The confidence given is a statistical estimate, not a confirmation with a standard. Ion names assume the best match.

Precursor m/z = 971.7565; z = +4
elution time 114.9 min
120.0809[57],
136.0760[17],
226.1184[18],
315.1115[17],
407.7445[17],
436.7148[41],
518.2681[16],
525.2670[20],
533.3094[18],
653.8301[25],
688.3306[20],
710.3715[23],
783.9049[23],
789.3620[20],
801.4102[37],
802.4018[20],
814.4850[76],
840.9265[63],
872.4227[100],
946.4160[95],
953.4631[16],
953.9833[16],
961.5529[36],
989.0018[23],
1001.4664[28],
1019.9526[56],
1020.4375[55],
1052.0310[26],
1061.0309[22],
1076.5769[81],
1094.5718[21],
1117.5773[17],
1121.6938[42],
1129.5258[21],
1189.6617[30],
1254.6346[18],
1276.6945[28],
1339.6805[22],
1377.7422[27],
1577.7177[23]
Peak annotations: y4 = 533.3094, y7 +PAL = 814.4850, y7++ = 407.7445, y8 +F = 961.5529, y9 +D = 1076.5769, y10 +L = 1189.6617, y11 +S = 1276.6945, y12 +T = 1377.7422, b10 = 1094.5718, b12++ +PD = 653.8301, b13++ +I = 710.3715, b14++ +F = 783.9049, b15++ +N = 840.9265, b18++ +PQA = 989.0018, b20++ +GS = 1061.0309, b21++ +I = 1117.5773, b20-H2O++ = 1052.0310, internal PQ = 226.1184, Imm-F = 120.0809
Best candidate: LRHNIGQTSSPDIFNPQAGSITTATSLDFPALSWLK
Confidence in the match: 0.90
Molecular formula: C174H271N47O54
Calculated monoisotopic mass: 3882.9905 Da
Precursor mass error: +1.7 ppm
Share of listed intensity explained: 47%
Cleavages seen: 15 of 35
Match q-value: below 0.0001
Order not shown by the fragments: L1-S10, P11-D12, P16-A18, G19-S20, T22-A24, P30-L32, S33-K36

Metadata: Sample conditions: material: tempeh; extract: SDS lysate, S-Trap tryptic peptides. The digest was prepared with trypsin. Recorded with HCD fragmentation (instrument: Orbitrap Exploris 480).